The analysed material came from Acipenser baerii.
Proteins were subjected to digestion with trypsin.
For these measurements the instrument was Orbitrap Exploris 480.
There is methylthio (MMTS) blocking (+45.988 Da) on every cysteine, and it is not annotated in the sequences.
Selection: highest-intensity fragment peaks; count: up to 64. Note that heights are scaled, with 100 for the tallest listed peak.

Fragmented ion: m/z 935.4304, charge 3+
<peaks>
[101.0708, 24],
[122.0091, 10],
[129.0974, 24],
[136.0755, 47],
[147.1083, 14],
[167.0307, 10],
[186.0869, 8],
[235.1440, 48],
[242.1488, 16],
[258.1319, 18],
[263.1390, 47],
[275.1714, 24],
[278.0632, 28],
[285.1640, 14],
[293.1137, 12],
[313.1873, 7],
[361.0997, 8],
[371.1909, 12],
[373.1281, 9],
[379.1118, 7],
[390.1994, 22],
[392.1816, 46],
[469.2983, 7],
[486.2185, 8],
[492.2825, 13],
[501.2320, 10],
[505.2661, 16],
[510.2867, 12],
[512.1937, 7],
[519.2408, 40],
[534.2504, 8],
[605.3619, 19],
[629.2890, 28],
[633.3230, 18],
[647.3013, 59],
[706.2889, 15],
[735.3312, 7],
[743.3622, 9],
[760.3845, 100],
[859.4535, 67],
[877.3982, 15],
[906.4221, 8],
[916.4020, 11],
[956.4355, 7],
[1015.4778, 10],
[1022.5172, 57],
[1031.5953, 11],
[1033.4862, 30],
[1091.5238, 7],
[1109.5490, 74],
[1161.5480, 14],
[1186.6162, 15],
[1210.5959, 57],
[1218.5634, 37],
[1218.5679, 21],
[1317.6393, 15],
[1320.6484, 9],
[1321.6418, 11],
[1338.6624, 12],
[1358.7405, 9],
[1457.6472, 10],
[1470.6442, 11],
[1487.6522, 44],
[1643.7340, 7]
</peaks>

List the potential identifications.
VYELQEDGVQGVCQTSYVIQEDQK - 0.99

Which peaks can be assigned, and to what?
101.0708 imm(Q)
136.0755 imm(Y)
186.0869 internal QG
235.1440 a2
242.1488 internal LQ
263.1390 b2
275.1714 y2
278.0632 internal CQ
293.1137 internal YE
361.0997 internal CQT-H2O
371.1909 internal ELQ
379.1118 internal CQT
390.1994 y3
392.1816 b3
486.2185 internal LQED
501.2320 y4-H2O
505.2661 b4
519.2408 y4
629.2890 y5-H2O
633.3230 b5
647.3013 y5
735.3312 y12-H2O++
743.3622 y6-NH3
760.3845 y6
859.4535 y7
877.3982 b7
916.4020 b8-H2O
1015.4778 b9-H2O
1022.5172 y8
1033.4862 b9
1109.5490 y9
1161.5480 b10
1210.5959 y10
1218.5634 b11
1317.6393 b12
1320.6484 y11-H2O
1321.6418 y11-H2O 13C
1338.6624 y11
1487.6522 y12
1643.7340 y14

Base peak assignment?
The signal at m/z 760.3845 is annotated y6: the last 6 residues (IQEDQK), charge 1+.

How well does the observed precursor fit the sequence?
Calculated m/z: 935.4300; error: +0.5 ppm.

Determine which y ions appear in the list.
y2, y3, y4, y5, y6, y7, y8, y9, y10, y11, y12 and y14.